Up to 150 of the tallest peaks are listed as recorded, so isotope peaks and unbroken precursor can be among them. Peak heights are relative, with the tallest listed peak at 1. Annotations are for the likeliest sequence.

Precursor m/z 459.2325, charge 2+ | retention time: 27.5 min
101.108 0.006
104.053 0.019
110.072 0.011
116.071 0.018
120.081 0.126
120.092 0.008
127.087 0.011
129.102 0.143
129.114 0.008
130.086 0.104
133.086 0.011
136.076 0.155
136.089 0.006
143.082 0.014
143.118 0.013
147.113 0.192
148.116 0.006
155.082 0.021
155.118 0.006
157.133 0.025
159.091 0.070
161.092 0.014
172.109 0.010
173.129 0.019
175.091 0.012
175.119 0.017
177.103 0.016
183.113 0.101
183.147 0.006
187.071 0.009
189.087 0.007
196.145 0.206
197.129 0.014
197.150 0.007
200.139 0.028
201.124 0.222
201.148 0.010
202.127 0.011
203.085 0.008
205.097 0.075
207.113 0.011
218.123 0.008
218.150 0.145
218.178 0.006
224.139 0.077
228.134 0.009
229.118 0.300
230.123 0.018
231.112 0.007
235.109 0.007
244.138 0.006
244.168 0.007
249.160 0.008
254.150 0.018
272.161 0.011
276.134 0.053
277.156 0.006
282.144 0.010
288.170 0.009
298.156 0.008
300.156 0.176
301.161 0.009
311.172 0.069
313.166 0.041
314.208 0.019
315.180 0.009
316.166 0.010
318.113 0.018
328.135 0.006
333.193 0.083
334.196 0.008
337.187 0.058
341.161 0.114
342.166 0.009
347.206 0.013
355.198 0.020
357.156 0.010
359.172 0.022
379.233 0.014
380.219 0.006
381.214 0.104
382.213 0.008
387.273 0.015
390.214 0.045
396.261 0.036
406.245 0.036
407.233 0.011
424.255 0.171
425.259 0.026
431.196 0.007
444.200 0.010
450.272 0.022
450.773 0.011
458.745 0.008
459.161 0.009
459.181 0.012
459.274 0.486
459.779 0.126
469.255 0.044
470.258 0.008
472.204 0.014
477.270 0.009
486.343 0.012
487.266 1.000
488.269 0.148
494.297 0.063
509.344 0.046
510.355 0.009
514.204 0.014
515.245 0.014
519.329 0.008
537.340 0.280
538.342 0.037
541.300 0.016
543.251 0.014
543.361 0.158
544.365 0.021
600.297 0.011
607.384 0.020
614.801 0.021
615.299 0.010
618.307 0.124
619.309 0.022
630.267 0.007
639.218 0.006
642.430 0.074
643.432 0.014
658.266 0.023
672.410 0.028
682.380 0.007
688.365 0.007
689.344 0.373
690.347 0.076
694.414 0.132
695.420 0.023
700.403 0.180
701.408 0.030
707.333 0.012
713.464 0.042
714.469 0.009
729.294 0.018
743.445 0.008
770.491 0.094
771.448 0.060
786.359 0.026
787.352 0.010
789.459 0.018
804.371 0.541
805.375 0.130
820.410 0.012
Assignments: 147.113 is y_1 +K; 333.193 is y_2 +W; 390.214 is y_3 +G; 487.266 is y_4 +P; 244.138 is y_4^2; 618.307 is y_5 +M; 689.344 is y_6 +A; 804.371 is y_7 +D; 229.118 is b_2 +LD; 300.156 is b_3 +A; 431.196 is b_4 +M; 129.102 is y_1-18; 130.086 is y_1-17; 315.180 is y_2-18; 316.166 is y_2-17; 469.255 is y_4-18; 786.359 is y_7-18; 787.352 is y_7-17; 282.144 is b_3-18; 201.124 is a_2; 272.161 is a_3; 127.087 is internal PG-28; 155.082 is internal PG; 175.091 is internal AM-28; 187.071 is internal DA; 203.085 is internal AM; 318.113 is internal DAM; 341.161 is internal PGW; 472.204 is internal MPGW; 101.108 is immonium K; 104.053 is immonium M; 159.091 is immonium W; 148.116 is y_1 M+1; 202.127 is a_2 M+1; 230.123 is b_2 M+1; 301.161 is b_3 M+1; 334.196 is y_2 M+1; 342.166 is internal PGW M+1; 470.258 is y_4-18 M+1; 488.269 is y_4 M+1; 619.309 is y_5 M+1; 690.347 is y_6 M+1; 805.375 is y_7 M+1
Best match: LDAMPGWK - firm, 99%
Modified residues: none; Molecular formula: C42H64N10O11S; Mass error: +3.0 ppm; Cleavages seen: 7 of 7; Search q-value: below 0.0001; Measured neutral mass: 916.450 Da
Likely interfering peptide: FGAVGVIVR/2 at m/z 459.28, with 175.119 is y_1; 205.097 is b_2; 276.134 is b_3; 387.273 is y_3; 486.343 is y_4; 543.361 is y_5; 642.430 is y_6; 713.464 is y_7; 743.445 is b_8; 770.491 is y_8

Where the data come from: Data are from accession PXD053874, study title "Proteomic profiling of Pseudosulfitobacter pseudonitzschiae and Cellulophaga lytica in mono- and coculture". The study's record names Cellulophaga lytica and Pseudosulfitobacter pseudonitzschiae. Experimental condition: material: cells from agar colonies; medium: RMAR agar (1.2% agar). Digestion protease: trypsin. Spectra were recorded on Orbitrap Exploris 480 using HCD fragmentation.